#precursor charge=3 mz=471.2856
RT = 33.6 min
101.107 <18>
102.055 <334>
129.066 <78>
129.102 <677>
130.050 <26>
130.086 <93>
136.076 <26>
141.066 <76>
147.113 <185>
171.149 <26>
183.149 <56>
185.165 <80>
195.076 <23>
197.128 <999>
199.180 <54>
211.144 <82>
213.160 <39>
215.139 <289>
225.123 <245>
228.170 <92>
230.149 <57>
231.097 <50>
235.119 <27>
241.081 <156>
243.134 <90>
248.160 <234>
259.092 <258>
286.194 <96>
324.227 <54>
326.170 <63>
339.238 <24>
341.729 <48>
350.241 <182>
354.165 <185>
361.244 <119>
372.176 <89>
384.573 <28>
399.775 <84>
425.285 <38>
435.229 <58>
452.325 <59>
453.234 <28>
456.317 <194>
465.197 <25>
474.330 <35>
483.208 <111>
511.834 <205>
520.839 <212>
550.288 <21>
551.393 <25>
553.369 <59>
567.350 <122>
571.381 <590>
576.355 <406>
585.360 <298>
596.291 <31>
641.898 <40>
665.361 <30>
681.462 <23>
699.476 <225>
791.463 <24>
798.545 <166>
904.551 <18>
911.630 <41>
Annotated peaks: 147.113: y1 +K, 248.160: y2 +T, 361.244: y3 +I, 474.330: y4 +I, 571.381: y5 +P, 286.194: y5++, 699.476: y6 +K, 350.241: y6++, 798.545: y7 +V, 399.775: y7++, 911.630: y8 +I, 456.317: y8++, 520.839: y9++ +E, 585.360: y10++ +E, 641.898: y11++ +L, 243.134: b2 +EL, 372.176: b3 +E, 129.102: y1-H2O, 130.086: y1-NH3, 230.149: y2-H2O, 553.369: y5-H2O, 681.462: y6-H2O, 341.729: y6-NH3++, 511.834: y9-H2O++, 576.355: y10-H2O++, 225.123: b2-H2O, 354.165: b3-H2O, 483.208: b4-H2O, 596.291: b5-H2O, 102.055: a1, 215.139: a2, 183.149: PI-CO internal, 185.165: IV-CO internal, 211.144: PI internal, 213.160: IV internal, 228.170: VK internal, 231.097: EE-CO internal, 241.081: EE-H2O internal, 259.092: EE internal, 324.227: PII internal, 339.238: KPI internal, 452.325: KPII internal, 101.107: imm(K)
Plausible peptides: {"ELEEIVKPIITK": "very strong, 99%"}
Modifications: none; Theoretical neutral mass: 1410.8334 Da; Explained intensity: 78%; Backbone bonds with an ion: 11 of 11

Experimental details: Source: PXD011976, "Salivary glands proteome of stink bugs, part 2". Origin (species): Nezara viridula. Conditions of this sample: material: salivary glands; sex and stage: mature female; extract: soluble protein extract, trypsin digest. Enzyme: trypsin. Spectra were acquired on Q Exactive Plus.